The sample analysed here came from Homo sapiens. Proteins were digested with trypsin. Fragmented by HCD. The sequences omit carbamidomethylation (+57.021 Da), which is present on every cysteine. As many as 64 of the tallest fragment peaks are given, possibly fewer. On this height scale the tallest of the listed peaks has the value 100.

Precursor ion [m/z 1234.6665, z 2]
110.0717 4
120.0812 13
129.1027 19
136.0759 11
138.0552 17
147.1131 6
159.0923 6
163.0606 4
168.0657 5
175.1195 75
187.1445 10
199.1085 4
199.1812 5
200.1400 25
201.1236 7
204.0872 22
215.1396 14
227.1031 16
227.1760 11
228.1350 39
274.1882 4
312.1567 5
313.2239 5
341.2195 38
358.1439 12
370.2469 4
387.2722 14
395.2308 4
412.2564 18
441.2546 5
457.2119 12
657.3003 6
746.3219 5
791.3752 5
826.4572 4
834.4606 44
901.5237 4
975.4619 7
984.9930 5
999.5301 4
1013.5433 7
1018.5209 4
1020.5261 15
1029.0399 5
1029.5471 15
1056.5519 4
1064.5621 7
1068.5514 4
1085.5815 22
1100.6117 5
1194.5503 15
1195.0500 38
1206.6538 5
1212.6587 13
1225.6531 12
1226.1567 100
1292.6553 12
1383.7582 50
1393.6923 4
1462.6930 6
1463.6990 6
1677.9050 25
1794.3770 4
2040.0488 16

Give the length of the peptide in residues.
Its length is 20 residues.

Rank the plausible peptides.
  NLLAPYEQRPWAQTNWILVR - 99%

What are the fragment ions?
imm. Y = 136.0759, imm. W = 159.0923, y1 = 175.1195, LL-CO internal = 199.1812, a2 = 200.1400, LL internal = 227.1760, b2 = 228.1350, y2 = 274.1882, a3 = 313.2239, b3 = 341.2195, y3-NH3 = 370.2469, y3 = 387.2722, b4-NH3 = 395.2308, b4 = 412.2564, y13²⁺ = 834.4606, y7 = 901.5237, b16²⁺ = 984.9930, y16-NH3²⁺ = 1020.5261, y16²⁺ = 1029.0399, y17²⁺ = 1064.5621, b9-NH3 = 1068.5514, b9 = 1085.5815, p-H2O²⁺ = 1225.6531, p-NH3²⁺ = 1226.1567, y11 = 1383.7582, y16-NH3 = 2040.0488

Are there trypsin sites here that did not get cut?
None present.

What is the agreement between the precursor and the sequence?
Since the calculated m/z is 1234.6635, the error works out to +2.4 ppm.

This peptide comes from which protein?
E3 ubiquitin-protein ligase RNF123 (RNF123, Q5XPI4), residues 953 to 972.

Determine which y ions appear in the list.
y1, y2, y3, y7, y11, y13, y16 and y17.